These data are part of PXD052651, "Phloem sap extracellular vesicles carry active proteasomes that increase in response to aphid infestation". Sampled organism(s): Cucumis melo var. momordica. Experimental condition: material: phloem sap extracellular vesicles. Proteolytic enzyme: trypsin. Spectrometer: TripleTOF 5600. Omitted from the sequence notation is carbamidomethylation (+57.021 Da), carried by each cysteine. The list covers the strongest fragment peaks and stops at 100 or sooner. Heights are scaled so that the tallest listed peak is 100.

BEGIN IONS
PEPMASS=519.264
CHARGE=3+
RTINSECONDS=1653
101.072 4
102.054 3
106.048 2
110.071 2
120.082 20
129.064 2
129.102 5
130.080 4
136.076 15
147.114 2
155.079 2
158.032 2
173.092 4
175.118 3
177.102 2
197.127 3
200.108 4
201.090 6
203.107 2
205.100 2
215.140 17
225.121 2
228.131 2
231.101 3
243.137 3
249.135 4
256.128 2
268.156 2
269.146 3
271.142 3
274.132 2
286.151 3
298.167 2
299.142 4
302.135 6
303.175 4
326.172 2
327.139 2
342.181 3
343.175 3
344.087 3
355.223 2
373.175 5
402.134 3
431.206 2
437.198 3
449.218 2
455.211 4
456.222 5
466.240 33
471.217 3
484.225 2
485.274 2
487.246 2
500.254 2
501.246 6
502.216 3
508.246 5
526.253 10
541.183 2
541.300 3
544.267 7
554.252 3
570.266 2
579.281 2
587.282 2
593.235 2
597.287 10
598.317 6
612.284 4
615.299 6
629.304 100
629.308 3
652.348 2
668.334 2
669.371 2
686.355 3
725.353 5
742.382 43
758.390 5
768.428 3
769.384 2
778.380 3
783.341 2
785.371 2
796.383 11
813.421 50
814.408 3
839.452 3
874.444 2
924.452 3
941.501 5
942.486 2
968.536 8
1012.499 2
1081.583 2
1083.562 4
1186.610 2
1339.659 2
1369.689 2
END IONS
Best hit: ELTEAAQAIYYQR (0.99)
Modifications: none
Monoisotopic mass: 1554.7678 Da
Cleavages seen: 10 of 12
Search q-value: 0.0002
Organism: Cucumis melo
Fragment annotation:
629.30 → y4
813.42 → y6
742.38 → y5
466.24 → y3
215.14 → a2
136.08 → Imm-Y
796.38 → b8-18
597.29 → b6-18
526.25 → b5-18
544.27 → b5
615.30 → b6
302.14 → int(TEA)
373.18 → int(TEAA)
725.35 → b7-18
941.50 → y7
1083.56 → y9
101.07 → Imm-Q
612.28 → y4-17
455.21 → b4-18
303.18 → y2
102.05 → a1
243.14 → b2
271.14 → int(AAQ)
175.12 → y1
924.45 → y7-17
814.41 → b8
286.15 → y2-17
225.12 → b2-18
326.17 → b3-18
449.22 → y3-17